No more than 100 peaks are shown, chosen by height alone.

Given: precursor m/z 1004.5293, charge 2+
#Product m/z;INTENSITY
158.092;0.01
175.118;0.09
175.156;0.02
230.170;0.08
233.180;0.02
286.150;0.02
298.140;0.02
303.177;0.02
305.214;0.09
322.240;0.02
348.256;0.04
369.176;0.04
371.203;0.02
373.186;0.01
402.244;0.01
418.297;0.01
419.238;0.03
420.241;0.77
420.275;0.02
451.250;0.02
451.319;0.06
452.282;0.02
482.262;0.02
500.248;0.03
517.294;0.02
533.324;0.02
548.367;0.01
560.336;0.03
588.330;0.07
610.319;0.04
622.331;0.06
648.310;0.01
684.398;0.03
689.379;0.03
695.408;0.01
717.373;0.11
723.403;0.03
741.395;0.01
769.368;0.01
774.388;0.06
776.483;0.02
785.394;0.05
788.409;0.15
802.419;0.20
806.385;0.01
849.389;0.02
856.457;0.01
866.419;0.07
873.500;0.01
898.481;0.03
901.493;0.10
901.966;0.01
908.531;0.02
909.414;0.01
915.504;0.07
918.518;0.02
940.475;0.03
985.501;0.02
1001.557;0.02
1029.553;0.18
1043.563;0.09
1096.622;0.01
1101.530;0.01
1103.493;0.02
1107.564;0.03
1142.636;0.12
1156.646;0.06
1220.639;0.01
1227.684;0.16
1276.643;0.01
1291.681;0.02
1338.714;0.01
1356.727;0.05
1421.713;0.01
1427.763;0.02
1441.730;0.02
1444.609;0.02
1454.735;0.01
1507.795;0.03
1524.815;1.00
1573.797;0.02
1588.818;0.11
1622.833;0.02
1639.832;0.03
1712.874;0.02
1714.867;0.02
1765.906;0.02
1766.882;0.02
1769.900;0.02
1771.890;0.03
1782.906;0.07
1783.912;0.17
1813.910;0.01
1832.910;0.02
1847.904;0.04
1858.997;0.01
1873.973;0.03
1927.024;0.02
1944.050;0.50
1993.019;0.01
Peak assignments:
y1	175.12
y2	303.18
y3	402.24
y5	622.33
y6	769.37
y7	866.42
y9	1107.56
y10	1220.64
y11	1291.68
y14	1588.82
b1	420.24
b2	517.29
b3	588.33
b4	717.37
b5	788.41
b6	901.49
b7	1029.55
b8	1142.64
y1-NH3	158.09
y2-NH3	286.15
y7-CH4SO	802.42
y7-NH3	849.39
y8-CH4SO	915.50
y9-CH4SO	1043.56
y10-CH4SO	1156.65
y11-CH4SO	1227.68
y12-CH4SO	1356.73
y13-CH4SO	1427.76
y14-CH4SO	1524.82
a3	560.34
a4	689.38
a6	873.50
a7	1001.56
int(PAE)	298.14
int(PAEA)	369.18
int(PAEAL)	482.26
int(PAEALQ)	610.32
cleaved tag	305.21
Possible sequences:
1. [TMTpro]-DPAEALQLPM[Oxidation]GYVQR, 0.99
PTMs: a TMTpro tag on the N-terminus and oxidation on M10
Molecular formula: C82[13C]7H143N21[15N]2O27S
Monoisotopic mass: 2007.0420 Da
Intensity explained: 66%
Bonds covered: 13 of 14
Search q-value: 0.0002
From protein: Phenylalanine--tRNA ligase alpha subunit (Farsa, Q8C0C7)
Location: 281-295
Neutral mass: 2007.044 Da
Residues the ladder does not order: G11-Y12

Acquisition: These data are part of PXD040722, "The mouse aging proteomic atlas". Origin (species): Mus musculus. Sample details: strain: C57BL/6J; genotype: wild type; mixed in run: ages 6, 15, 24 and 30 months. Peptides were generated by digestion with trypsin. Data acquired on Orbitrap Fusion Lumos.